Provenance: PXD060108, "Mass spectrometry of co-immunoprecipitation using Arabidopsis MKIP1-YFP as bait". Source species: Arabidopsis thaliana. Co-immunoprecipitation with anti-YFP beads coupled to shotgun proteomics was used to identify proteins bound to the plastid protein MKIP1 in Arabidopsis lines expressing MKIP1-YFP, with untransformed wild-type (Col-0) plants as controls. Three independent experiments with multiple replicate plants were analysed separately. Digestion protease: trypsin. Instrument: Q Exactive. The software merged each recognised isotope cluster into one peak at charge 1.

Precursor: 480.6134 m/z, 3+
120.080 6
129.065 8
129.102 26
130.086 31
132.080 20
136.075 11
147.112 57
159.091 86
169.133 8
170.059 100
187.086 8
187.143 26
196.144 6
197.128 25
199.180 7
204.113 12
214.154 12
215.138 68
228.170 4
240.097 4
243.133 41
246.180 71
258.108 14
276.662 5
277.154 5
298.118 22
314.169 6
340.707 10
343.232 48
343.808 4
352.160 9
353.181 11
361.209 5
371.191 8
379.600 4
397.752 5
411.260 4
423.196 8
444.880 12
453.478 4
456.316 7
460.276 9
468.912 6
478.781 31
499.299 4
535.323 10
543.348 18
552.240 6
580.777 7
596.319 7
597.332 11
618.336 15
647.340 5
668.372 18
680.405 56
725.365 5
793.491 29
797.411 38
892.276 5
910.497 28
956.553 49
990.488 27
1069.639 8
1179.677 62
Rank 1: LEQIYLHSLPVK (prob. 50%) / IEQIYLHSLPVK (prob. 50%)
Leucine and isoleucine cannot be told apart here.
Neutral mass: 1438.818 Da
Matched peaks for the leading candidate:
- 129.102: y1-H2O+
- 130.086: y1-NH3+
- 136.075: imm. Y
- 147.112: y1+
- 169.133: PV-CO internal
- 197.128: PV internal
- 215.138: a2+
- 228.170: y2-H2O+
- 240.097: EQ-H2O internal
- 243.133: b2+
- 246.180: y2+
- 258.108: EQ internal
- 277.154: IY internal
- 340.707: y6++
- 343.232: y3+
- 353.181: b3-H2O+
- 371.191: b3+
- 456.316: y4+
- 478.781: y8++
- 535.323: y9++
- 543.348: y5+
- 647.340: b5+
- 680.405: y6+
- 793.491: y7+
- 956.553: y8+
- 1069.639: y9+
- 1179.677: y10-H2O+